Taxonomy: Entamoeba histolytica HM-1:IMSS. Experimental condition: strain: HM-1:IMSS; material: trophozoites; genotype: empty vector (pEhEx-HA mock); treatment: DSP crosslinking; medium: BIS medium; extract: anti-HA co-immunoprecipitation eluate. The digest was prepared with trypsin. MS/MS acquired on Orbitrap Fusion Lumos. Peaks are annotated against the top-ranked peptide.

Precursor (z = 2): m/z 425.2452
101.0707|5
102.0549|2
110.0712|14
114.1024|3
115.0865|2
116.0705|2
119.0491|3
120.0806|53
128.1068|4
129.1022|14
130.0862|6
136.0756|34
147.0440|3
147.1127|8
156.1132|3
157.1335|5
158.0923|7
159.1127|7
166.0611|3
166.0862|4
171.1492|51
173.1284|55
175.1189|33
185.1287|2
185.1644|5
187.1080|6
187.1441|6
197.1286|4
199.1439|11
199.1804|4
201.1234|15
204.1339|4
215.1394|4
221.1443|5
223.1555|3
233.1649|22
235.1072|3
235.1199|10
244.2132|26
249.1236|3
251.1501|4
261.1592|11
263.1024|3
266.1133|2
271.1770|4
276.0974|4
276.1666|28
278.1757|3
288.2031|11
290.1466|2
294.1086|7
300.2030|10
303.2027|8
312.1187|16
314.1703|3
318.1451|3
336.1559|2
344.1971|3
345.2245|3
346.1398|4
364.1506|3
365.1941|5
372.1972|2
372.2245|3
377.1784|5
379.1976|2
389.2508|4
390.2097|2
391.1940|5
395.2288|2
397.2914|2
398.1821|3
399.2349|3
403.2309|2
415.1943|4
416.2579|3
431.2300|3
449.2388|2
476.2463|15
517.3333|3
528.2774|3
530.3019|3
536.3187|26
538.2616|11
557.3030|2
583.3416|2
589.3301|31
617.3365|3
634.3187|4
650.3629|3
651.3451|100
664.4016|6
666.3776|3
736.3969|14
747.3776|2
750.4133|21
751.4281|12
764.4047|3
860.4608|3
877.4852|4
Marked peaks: y1 +R (175.1189), y2 +I (288.2031), y3 +T (389.2508), y4 +F (536.3187), y5 +D (651.3451), y6 +V (750.4133), b2 +VV (199.1439), b3 +D (314.1703), y1-NH3 (158.0923), y2-NH3 (271.1770), y3-NH3 (372.2245), y5-NH3 (634.3187), a2 (171.1492), DFT-H2O internal (346.1398), DFT internal (364.1506), imm. F (120.0806)
Top candidate: VVDFTIR (prob. 0.99)
Modifications: none; Formula: C39H64N10O11; Calculated monoisotopic mass: 848.4756 Da; Error: +0.3 ppm; Backbone bonds with an ion: 6 of 6; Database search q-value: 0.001; Protein match: Uncharacterized protein (EHI_042130, C4M4G7); Location: 412-418; Organism: Entamoeba histolytica; Order taken from the database: none
Probably co-isolated: YPHLFSNQLR (3+), giving b3 (398.1821), y3 (416.2579), y4 (530.3019), y5 (617.3365), y6 (764.4047), y7 (877.4852)